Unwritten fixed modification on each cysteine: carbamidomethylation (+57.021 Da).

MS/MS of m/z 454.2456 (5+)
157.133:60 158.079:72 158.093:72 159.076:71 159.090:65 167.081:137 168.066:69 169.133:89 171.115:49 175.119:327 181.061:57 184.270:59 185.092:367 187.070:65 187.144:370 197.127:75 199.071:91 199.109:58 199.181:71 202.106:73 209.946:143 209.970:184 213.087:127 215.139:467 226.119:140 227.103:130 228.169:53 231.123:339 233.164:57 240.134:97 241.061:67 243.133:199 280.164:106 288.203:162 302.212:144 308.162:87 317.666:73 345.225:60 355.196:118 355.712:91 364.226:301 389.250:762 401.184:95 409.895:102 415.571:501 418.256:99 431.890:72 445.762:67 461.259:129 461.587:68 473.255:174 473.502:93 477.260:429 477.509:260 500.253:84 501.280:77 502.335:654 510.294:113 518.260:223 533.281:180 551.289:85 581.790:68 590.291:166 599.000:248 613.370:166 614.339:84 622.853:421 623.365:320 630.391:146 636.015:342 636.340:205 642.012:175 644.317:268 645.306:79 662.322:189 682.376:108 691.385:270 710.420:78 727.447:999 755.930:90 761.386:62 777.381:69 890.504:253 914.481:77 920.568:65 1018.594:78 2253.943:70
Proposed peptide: ETLEDAVKHPEKYPQLTIR [near certain]
Mods: none | Elemental formula: C101H163N27O32 | Matched intensity: 56% | Neutral mass: 2266.192 Da | Residues the ladder does not order: E1-L3, D5-K8, P10-E11
Peak assignments: 158.093: y1-NH3; 159.076: int DA-CO; 171.115: int AV; 175.119: y1; 187.070: int DA; 187.144: int TL-CO; 197.127: int TL-H2O; 199.109: int PE-CO; 213.087: b2-H2O; 215.139: int TL; 226.119: int PQ; 227.103: int PE; 228.169: int VK; 243.133: int LE; 288.203: y2; 355.196: int PEK; 355.712: y6-NH3++; 364.226: y6++; 389.250: y3; 415.571: y10+++; 445.762: y7++; 461.259: y11+++; 502.335: y4; 518.260: int PEKY; 599.000: y15+++; 613.370: y5-NH3; 614.339: y10-NH3++; 622.853: y10++; 630.391: y5; 642.012: y16+++; 682.376: y11-H2O++; 691.385: y11++; 710.420: y6-NH3; 727.447: y6; 890.504: y7; 1018.594: y8

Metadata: Digest: trypsin. These are HCD spectra acquired on Q Exactive HF.